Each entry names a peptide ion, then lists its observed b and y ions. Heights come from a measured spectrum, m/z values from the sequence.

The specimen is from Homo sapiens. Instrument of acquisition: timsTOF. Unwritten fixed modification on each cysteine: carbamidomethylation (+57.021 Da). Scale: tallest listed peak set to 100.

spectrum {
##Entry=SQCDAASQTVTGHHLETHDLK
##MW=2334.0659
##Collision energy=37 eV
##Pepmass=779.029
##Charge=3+
No. & m/z & I(rel) (%) & annotation \\
1 & 260.197 & 59 & y_2 \\
2 & 376.129 & 37 & b_3 \\
3 & 593.802 & 83 & y_10 2+ \\
4 & 633.230 & 31 & b_6 \\
5 & 720.262 & 40 & b_7 \\
6 & 744.384 & 35 & y_13 2+ \\
7 & 808.413 & 59 & y_14 2+ \\
8 & 851.929 & 100 & y_15 2+ \\
9 & 855.457 & 42 & y_7 \\
10 & 887.448 & 98 & y_16 2+ \\
11 & 980.480 & 64 & y_18 2+ \\
12 & 1038.445 & 37 & b_19 2+ \\
13 & 1060.495 & 79 & y_19 2+ \\
14 & 1487.760 & 20 & y_13 \\
}

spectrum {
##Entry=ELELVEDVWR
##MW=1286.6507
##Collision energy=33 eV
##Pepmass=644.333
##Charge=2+
No. & m/z & I(rel) (%) & annotation \\
1 & 361.198 & 46 & y_2 \\
2 & 372.177 & 99 & b_3 \\
3 & 460.267 & 81 & y_3 \\
4 & 485.261 & 71 & b_4 \\
5 & 575.294 & 39 & y_4 \\
6 & 704.336 & 100 & y_5 \\
7 & 713.372 & 29 & b_6 \\
8 & 803.405 & 65 & y_6 \\
9 & 916.489 & 62 & y_7 \\
10 & 1045.531 & 73 & y_8 \\
11 & 1158.615 & 28 & y_9 \\
}

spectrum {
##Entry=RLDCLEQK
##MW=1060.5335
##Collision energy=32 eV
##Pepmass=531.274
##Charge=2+
No. & m/z & I(rel) (%) & annotation \\
1 & 275.171 & 63 & y_2 \\
2 & 385.219 & 100 & b_3 \\
3 & 517.298 & 39 & y_4 \\
4 & 545.250 & 61 & b_4 \\
5 & 658.334 & 24 & b_5 \\
6 & 787.377 & 58 & b_6 \\
7 & 915.435 & 7 & b_7 \\
}

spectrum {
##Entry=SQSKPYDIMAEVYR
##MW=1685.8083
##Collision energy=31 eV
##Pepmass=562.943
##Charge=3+
No. & m/z & I(rel) (%) & annotation \\
1 & 216.098 & 51 & b_2 \\
2 & 303.130 & 24 & b_3 \\
3 & 338.182 & 20 & y_2 \\
4 & 384.689 & 23 & y_6 2+ \\
5 & 431.225 & 23 & b_4 \\
6 & 437.251 & 36 & y_3 \\
7 & 528.278 & 12 & b_5 \\
8 & 566.293 & 40 & y_4 \\
9 & 628.803 & 21 & y_10 2+ \\
10 & 637.330 & 100 & y_5 \\
11 & 691.341 & 29 & b_6 \\
12 & 736.366 & 21 & y_12 2+ \\
13 & 768.371 & 24 & y_6 \\
14 & 806.368 & 35 & b_7 \\
15 & 881.455 & 7 & y_7 \\
16 & 919.452 & 40 & b_8 \\
17 & 996.482 & 8 & y_8 \\
18 & 1250.572 & 12 & b_11 \\
19 & 1256.598 & 17 & y_10 \\
}

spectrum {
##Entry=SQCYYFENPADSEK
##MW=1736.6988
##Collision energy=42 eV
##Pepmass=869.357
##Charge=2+
No. & m/z & I(rel) (%) & annotation \\
1 & 216.098 & 48 & b_2 \\
2 & 376.129 & 83 & b_3 \\
3 & 478.214 & 58 & y_4 \\
4 & 539.192 & 74 & b_4 \\
5 & 549.251 & 28 & y_5 \\
6 & 646.304 & 100 & y_6 \\
7 & 702.255 & 44 & b_5 \\
8 & 760.347 & 30 & y_7 \\
9 & 889.390 & 76 & y_8 \\
10 & 1036.458 & 73 & y_9 \\
11 & 1199.521 & 80 & y_10 \\
12 & 1362.585 & 12 & y_11 \\
}

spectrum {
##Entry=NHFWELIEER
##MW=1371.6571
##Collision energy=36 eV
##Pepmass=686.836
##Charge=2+
No. & m/z & I(rel) (%) & annotation \\
1 & 252.109 & 66 & b_2 \\
2 & 399.178 & 87 & b_3 \\
3 & 659.372 & 54 & y_5 \\
4 & 788.415 & 34 & y_6 \\
5 & 827.383 & 89 & b_6 \\
6 & 940.468 & 49 & b_7 \\
7 & 974.494 & 100 & y_7 \\
8 & 1121.563 & 69 & y_8 \\
}

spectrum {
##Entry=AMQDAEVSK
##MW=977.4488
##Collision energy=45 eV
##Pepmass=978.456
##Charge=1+
No. & m/z & I(rel) (%) & annotation \\
1 & 331.143 & 57 & b_3 \\
2 & 333.213 & 42 & y_3 \\
3 & 446.170 & 93 & b_4 \\
4 & 462.256 & 91 & y_4 \\
5 & 517.208 & 68 & b_5 \\
6 & 533.293 & 59 & y_5 \\
7 & 646.250 & 100 & b_6 \\
8 & 648.320 & 96 & y_6 \\
9 & 745.319 & 94 & b_7 \\
10 & 776.378 & 87 & y_7 \\
11 & 832.351 & 32 & b_8 \\
}

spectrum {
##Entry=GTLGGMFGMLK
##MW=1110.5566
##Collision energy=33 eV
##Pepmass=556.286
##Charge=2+
No. & m/z & I(rel) (%) & annotation \\
1 & 260.197 & 52 & y_2 \\
2 & 329.182 & 16 & b_4 \\
3 & 448.259 & 19 & y_4 \\
4 & 595.327 & 24 & y_5 \\
5 & 721.334 & 10 & b_8 \\
6 & 726.368 & 11 & y_6 \\
7 & 783.389 & 28 & y_7 \\
8 & 840.411 & 100 & y_8 \\
9 & 953.495 & 48 & y_9 \\
}